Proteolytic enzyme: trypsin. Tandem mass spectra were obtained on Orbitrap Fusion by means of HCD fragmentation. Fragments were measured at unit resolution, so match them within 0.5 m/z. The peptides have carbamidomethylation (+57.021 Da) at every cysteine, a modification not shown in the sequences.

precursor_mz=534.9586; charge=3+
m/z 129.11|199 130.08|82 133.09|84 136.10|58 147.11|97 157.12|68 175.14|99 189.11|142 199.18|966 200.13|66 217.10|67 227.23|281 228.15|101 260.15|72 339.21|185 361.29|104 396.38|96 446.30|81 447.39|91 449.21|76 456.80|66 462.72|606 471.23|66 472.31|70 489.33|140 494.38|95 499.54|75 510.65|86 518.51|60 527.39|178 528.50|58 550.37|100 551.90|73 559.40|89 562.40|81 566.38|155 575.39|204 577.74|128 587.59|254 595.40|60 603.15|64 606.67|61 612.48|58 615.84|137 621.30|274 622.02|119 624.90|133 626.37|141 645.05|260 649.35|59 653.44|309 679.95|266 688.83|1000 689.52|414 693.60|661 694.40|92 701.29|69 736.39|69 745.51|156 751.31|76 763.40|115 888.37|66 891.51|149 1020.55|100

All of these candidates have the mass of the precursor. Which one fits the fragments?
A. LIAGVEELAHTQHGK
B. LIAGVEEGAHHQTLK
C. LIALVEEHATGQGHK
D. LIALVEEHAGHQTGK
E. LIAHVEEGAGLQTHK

Answer: B
b and y ions matched to peaks: 11 for A, 17 for B, 6 for C, 8 for D and 9 for E.

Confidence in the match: almost certain, 99%
Assignments: [(129.11, "y1-H2O"), (147.11, "y1"), (199.18, "a2"), (227.23, "b2"), (260.15, "y2"), (361.29, "y3"), (446.30, "y8++"), (471.23, "y4-H2O"), (472.31, "y4-NH3"), (489.33, "y4"), (510.65, "y9++"), (575.39, "y10++"), (622.02, "b12++"), (624.90, "y11++"), (626.37, "y5"), (653.44, "y12++"), (688.83, "y13++"), (736.39, "y14-H2O++"), (745.51, "y14++ or y6-H2O"), (763.40, "y6"), (891.51, "y8"), (1020.55, "y9")]